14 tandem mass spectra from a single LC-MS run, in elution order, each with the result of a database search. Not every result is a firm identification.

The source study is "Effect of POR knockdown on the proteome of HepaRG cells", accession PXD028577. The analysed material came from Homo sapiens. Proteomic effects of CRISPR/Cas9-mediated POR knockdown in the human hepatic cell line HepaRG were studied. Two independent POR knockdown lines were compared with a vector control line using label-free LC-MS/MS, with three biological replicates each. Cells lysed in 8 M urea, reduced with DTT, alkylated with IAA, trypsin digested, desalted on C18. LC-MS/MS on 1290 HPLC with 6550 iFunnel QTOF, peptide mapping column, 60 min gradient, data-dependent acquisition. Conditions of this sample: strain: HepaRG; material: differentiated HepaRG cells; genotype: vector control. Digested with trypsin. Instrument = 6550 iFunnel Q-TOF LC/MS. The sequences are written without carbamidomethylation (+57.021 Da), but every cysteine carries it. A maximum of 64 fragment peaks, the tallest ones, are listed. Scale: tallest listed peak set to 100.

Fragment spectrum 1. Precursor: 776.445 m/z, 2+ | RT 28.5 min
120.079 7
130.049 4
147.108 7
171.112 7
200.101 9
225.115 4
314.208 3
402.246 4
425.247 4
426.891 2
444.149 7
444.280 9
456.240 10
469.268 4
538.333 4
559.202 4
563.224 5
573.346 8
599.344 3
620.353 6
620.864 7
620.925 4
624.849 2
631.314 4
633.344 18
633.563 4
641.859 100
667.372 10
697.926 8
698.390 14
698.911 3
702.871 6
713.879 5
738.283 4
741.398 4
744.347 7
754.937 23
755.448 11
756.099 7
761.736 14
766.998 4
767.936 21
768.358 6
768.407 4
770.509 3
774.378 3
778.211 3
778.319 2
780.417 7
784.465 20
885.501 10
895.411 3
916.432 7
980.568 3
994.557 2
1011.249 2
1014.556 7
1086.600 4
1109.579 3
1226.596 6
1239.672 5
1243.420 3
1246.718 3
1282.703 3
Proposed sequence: VGIPK[+43.0058]ETPALTINR
Chance of being right: 40%
Not ruled out: other, probability 60%
What each peak is:
- 641.859: y11++
- 767.936: parent-NH3++
- 784.465: y7
- 633.344: y11-NH3++
- 698.390: y12++
- 667.372: b6
- 885.501: y8
- 171.112: int. GI
- 1014.556: y9
- 538.333: b5
- 402.246: y3
- 1282.703: y11
- 1246.718: b12-NH3
- 599.344: y5-NH3

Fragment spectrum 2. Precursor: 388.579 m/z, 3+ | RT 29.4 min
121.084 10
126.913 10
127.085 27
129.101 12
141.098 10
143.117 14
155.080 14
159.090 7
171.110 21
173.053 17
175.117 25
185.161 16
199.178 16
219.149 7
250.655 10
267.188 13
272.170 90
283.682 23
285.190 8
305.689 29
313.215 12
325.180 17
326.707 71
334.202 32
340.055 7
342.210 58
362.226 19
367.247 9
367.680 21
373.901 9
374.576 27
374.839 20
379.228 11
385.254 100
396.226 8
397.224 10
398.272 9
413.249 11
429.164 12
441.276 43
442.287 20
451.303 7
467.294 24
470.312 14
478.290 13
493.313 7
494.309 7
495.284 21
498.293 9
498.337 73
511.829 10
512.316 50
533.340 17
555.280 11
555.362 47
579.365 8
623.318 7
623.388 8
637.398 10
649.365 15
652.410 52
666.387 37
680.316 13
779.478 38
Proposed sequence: [+43.0058]-VGLKAPGIIPR
Chance of being right: 70%
Not ruled out: VGLK[+43.0058]APGIIPR, probability 15%; other, probability 15%
Localization is not certain.
What each peak is (top candidate):
- 385.254: y3
- 272.170: y2
- 498.337: y4
- 326.707: y6++
- 652.410: y6
- 512.316: b5
- 555.362: y5
- 441.276: b4
- 779.478: b8
- 666.387: b7
- 127.085: int. PG-CO
- 175.117: y1
- 495.284: b5-NH3
- 171.110: int. GL
- 362.226: y7++
- 325.180: b7-NH3++
- 649.365: b7-NH3
- 143.117: int. GL-CO
- 155.080: int. PG
- 285.190: a3
- 494.309: b5-H2O

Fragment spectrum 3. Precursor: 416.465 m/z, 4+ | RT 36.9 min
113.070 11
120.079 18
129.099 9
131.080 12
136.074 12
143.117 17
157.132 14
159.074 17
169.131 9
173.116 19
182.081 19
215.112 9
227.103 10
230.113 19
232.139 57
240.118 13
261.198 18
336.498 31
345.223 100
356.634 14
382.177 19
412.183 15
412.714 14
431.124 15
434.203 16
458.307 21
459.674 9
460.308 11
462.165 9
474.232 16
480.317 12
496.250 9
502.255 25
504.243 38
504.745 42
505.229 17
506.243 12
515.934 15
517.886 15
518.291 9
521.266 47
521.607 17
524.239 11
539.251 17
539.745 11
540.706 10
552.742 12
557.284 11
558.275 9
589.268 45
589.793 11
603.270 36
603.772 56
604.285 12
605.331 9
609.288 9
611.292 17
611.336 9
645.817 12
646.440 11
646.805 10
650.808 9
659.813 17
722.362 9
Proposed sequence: TGAIVDVPVGEELLGR, carrying a potassium ion in place of a proton (+37.956 Da) at an undetermined site
Chance of being right: 90%
Not ruled out: none found
What each peak is:
- 345.223: y3
- 232.139: y2
- 504.745: y9++ M+1
- 504.243: y9++
- 458.307: y4
- 173.116: y3++
- 230.113: b3
- 159.074: b2
- 611.292: y11++
- 131.080: a2
- 557.284: b6
- 215.112: y2-NH3

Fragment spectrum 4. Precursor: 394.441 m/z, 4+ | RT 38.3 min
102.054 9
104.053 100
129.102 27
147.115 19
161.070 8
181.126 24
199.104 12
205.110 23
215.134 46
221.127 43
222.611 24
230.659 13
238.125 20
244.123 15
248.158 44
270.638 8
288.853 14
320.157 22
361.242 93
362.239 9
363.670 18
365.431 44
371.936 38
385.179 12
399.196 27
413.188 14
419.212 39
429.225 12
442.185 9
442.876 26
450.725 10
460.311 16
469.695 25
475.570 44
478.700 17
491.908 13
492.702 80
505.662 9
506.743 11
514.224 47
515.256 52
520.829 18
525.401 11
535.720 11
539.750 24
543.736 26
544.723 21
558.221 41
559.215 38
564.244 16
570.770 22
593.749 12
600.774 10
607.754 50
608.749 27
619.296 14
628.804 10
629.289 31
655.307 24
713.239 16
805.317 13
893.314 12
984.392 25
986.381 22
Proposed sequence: TFAPEEISAMVLTK, carrying a calcium ion in place of two protons (+37.947 Da) at an undetermined site
Chance of being right: 90%
Not ruled out: none found
What each peak is:
- 104.053: immonium M
- 361.242: y3
- 515.256: y9++
- 248.158: y2
- 221.127: a2
- 399.196: b4-H2O
- 129.102: y1-H2O
- 984.392: b9
- 655.307: y12-NH3++
- 181.126: y3++
- 320.157: b3
- 570.770: y10-H2O++
- 147.115: y1
- 713.239: b6
- 460.311: y4
- 619.296: y11-H2O++
- 230.659: y4++
- 506.743: y9-NH3++
- 102.054: immonium E

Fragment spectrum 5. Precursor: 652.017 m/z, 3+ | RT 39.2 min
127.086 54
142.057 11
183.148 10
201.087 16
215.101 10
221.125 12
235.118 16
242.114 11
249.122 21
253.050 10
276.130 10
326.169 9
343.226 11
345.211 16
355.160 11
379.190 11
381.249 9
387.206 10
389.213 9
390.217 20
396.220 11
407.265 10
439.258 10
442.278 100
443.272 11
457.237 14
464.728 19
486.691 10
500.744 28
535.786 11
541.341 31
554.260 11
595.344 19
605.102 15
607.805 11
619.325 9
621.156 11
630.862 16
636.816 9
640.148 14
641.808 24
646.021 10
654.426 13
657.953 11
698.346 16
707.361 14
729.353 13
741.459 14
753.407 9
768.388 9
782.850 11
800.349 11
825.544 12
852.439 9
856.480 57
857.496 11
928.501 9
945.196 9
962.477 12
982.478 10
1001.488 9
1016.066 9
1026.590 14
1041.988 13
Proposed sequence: EPMQTGIK[+43.0058]AVDSLVPIGR
Chance of being right: 20%
Not ruled out: [+43.0058]-EPMQTGIKAVDSLVPIGR, probability 15%; other, probability 65%
Localization is not certain.
What each peak is (top candidate):
- 442.278: y4
- 856.480: y8
- 541.341: y5
- 641.808: b12-H2O++
- 464.728: b8++
- 698.346: b13-H2O++
- 1026.590: y10
- 741.459: y7
- 707.361: b13++
- 457.237: int. K[+43.0058]AVD
- 654.426: y6
- 646.021: parent-H2O+++
- 982.478: b9-NH3

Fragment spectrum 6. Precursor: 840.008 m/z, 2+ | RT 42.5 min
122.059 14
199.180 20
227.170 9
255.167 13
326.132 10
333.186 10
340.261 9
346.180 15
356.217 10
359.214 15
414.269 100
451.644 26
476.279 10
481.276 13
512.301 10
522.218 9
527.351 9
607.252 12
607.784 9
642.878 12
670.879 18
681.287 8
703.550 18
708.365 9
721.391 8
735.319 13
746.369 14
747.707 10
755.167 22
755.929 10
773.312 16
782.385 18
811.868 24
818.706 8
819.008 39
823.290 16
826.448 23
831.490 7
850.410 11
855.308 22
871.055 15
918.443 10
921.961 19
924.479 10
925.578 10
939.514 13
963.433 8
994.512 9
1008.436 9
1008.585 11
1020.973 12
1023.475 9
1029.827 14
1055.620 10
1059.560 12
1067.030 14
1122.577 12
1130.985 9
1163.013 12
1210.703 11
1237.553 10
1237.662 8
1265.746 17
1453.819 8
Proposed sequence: LLLEGVENK[+43.0058]LIPGLK
Chance of being right: 40%
Not ruled out: other, probability 60%
What each peak is:
- 414.269: y4
- 199.180: a2
- 1265.746: b11
- 1210.703: y11
- 925.578: y8
- 340.261: b3
- 527.351: y5
- 227.170: b2
- 831.490: parent-NH3++

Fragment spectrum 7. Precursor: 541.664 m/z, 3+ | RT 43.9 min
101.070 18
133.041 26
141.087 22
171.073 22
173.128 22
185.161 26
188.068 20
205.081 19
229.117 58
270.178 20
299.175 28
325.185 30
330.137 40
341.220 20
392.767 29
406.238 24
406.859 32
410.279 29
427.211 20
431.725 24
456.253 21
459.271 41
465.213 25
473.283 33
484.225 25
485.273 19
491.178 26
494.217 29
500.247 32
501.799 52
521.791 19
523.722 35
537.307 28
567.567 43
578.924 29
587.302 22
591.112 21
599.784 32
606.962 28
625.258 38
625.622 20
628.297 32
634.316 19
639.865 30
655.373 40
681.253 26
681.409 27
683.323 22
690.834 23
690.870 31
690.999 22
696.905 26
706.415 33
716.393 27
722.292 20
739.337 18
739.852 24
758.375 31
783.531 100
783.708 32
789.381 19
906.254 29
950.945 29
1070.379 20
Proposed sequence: VLGASGGIGQPLSLLLK
Chance of being right: 25%
Not ruled out: other, probability 75%
What each peak is:
- 783.531: y7
- 655.373: b8
- 696.905: y15-H2O++
- 270.178: b3
- 341.220: b4
- 485.273: b6
- 101.070: immonium Q

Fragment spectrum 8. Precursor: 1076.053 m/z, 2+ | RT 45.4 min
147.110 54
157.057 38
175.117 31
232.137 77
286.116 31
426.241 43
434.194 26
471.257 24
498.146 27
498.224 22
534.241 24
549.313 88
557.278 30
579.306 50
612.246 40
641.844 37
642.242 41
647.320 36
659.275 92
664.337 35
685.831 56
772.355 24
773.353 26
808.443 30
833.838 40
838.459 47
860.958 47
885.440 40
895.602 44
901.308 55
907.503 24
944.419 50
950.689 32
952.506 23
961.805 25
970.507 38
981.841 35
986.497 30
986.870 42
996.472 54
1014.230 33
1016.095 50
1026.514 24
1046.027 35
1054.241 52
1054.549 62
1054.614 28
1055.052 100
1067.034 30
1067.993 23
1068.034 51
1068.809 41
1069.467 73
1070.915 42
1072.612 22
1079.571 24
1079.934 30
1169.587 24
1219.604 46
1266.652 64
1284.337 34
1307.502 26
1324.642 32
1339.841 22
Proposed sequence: FGGGNPELLTQMVSK[+43.0058]GFLGR
Chance of being right: 30%
Not ruled out: other, probability 70%
What each peak is:
- 659.275: b7
- 549.313: y5
- 232.137: y2
- 1266.652: y11
- 642.242: b7-NH3
- 885.440: b9
- 175.117: y1
- 1067.034: parent-H2O++
- 986.497: b10
- 772.355: b8

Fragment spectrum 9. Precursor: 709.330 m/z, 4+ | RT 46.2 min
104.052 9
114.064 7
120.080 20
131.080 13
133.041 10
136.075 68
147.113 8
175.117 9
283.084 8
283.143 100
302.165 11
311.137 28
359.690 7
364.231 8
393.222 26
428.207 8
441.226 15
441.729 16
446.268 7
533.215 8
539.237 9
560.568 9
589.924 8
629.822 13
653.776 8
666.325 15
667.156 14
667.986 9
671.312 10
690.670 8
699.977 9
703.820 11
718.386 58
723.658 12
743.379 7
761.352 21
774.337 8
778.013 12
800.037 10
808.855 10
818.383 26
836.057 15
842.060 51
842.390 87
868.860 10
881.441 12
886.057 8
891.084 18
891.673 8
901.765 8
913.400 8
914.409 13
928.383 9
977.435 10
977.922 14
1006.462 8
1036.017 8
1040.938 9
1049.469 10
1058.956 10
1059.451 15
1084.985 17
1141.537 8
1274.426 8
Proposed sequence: no confident match

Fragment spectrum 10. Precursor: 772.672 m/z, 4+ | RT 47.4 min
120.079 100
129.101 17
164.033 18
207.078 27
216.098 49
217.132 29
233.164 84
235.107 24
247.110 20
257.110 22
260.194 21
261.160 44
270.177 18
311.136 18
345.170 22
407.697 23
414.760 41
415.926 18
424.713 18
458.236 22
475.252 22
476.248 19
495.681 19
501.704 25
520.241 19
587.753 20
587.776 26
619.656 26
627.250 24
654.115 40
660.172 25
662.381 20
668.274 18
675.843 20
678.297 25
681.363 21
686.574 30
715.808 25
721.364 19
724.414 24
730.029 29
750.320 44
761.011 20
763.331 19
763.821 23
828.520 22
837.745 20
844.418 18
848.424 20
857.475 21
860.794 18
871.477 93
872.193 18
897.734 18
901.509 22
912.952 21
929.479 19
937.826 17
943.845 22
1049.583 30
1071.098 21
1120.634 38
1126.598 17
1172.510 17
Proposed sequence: FLSQPFQVAEVFTGHMGK[+43.0058]LVPLKETIK
Chance of being right: 30%
Not ruled out: other, probability 70%
What each peak is:
- 120.079: immonium F
- 871.477: y23+++
- 233.164: a2
- 261.160: b2
- 414.760: y7++
- 1120.634: y20++
- 458.236: b4-H2O
- 828.520: y7
- 1071.098: y19++
- 260.194: y2
- 848.424: b7
- 476.248: b4
- 929.479: b8-H2O
- 129.101: y1-H2O

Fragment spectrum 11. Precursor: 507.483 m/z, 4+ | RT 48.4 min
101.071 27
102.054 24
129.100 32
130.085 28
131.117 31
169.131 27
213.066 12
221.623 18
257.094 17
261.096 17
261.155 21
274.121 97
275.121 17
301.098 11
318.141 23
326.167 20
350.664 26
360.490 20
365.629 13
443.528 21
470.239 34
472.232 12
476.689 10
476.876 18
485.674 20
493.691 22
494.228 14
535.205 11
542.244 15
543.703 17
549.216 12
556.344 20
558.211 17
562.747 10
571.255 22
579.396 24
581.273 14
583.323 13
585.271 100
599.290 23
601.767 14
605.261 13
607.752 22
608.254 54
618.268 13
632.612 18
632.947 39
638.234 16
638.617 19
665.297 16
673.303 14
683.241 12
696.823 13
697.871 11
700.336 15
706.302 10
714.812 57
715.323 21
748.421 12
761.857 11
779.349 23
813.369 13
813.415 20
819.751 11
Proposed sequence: ICPVETLVEEAIQCAEK, carrying a calcium ion in place of two protons (+37.947 Da) at an undetermined site
Chance of being right: 90%
Not ruled out: none found
What each peak is:
- 274.121: b2
- 714.812: y12++
- 470.239: b4
- 129.100: y1-H2O
- 130.085: y1-NH3
- 101.071: immonium Q
- 102.054: immonium E
- 779.349: y13++
- 318.141: y5++
- 599.290: b5
- 493.691: y8++
- 607.752: y10++
- 813.415: b7
- 326.167: int. PVE
- 558.211: y9++
- 700.336: b6
- 581.273: b5-H2O
- 549.216: y9-H2O++
- 706.302: y12-NH3++

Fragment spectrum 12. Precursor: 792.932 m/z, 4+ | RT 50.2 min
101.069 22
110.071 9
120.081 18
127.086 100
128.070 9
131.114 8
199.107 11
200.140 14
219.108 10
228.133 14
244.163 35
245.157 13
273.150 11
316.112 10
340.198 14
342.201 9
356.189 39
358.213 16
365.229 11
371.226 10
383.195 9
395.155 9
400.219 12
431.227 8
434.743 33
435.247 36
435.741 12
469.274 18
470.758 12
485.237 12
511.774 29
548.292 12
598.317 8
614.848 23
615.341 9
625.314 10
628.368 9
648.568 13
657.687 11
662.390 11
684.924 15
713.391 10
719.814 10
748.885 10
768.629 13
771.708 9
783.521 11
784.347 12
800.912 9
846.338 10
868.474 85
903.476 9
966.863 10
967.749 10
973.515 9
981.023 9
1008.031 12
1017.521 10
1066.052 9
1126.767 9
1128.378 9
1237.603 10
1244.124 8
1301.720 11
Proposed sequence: NLQLDYVDLYLIHFPVSVK[+43.0058]PGEEVIPK
Chance of being right: 40%
Not ruled out: other, probability 60%
What each peak is:
- 868.474: y8
- 356.189: b3
- 435.247: y8++ M+1
- 244.163: y2
- 434.743: y8++
- 511.774: y9-NH3++
- 101.069: immonium Q
- 120.081: immonium F
- 469.274: b4
- 200.140: a2
- 228.133: b2
- 316.112: int. GEE
- 625.314: int. PGEEVI
- 1237.603: b10
- 110.071: immonium H
- 800.912: b13++
- 342.201: int. EVI
- 431.227: int. FPVS

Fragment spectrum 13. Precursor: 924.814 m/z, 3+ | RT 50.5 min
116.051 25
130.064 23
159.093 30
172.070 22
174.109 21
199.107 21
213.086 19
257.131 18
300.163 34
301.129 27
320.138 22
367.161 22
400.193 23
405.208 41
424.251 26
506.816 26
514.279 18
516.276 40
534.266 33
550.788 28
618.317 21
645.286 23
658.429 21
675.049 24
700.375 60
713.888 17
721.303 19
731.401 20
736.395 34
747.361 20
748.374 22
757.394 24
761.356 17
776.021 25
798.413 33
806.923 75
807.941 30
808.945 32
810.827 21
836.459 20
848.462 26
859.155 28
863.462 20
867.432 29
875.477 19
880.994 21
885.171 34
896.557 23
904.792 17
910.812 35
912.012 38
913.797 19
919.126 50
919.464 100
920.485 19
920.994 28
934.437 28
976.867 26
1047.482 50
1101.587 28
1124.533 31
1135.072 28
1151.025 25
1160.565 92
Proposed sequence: no reliable match

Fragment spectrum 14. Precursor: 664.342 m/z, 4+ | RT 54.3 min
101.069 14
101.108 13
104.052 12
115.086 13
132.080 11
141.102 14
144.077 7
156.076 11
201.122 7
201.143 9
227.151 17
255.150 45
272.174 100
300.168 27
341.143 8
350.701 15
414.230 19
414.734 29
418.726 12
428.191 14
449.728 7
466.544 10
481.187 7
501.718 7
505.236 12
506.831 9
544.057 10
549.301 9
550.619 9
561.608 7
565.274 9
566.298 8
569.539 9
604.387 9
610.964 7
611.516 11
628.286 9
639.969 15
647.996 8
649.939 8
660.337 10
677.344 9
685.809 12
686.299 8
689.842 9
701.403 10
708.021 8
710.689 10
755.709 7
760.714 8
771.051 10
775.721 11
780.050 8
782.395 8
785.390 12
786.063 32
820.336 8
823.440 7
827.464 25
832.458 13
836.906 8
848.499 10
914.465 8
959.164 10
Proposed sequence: none found